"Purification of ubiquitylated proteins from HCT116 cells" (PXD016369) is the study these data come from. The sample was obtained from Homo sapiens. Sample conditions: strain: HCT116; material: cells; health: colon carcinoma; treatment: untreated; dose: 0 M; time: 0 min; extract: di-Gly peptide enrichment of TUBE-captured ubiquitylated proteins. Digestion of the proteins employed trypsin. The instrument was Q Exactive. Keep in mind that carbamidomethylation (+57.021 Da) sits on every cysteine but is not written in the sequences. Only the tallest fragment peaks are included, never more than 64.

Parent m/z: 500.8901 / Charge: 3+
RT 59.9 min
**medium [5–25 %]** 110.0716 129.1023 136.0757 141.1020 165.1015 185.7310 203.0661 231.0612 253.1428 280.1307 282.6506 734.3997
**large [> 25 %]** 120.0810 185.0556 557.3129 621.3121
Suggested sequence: DDNM(ox)FQIGK(gg)M(ox)R
Estimated confidence: 0.90
Other candidates: none
Calculated mass: 1499.6497 Da | Precursor error: -0.8 ppm | Share of listed intensity explained: 64% | Protein's organism: Homo sapiens | Observed mass: 1499.648 Da | Residues whose order the peaks leave open: N3-Q6, K9-R11
Fragment matches:
120.0810: F immonium
621.3121: y4
557.3129: y4-CH4SO
282.6506: y3++
203.0661: a2
734.3997: y5
231.0612: b2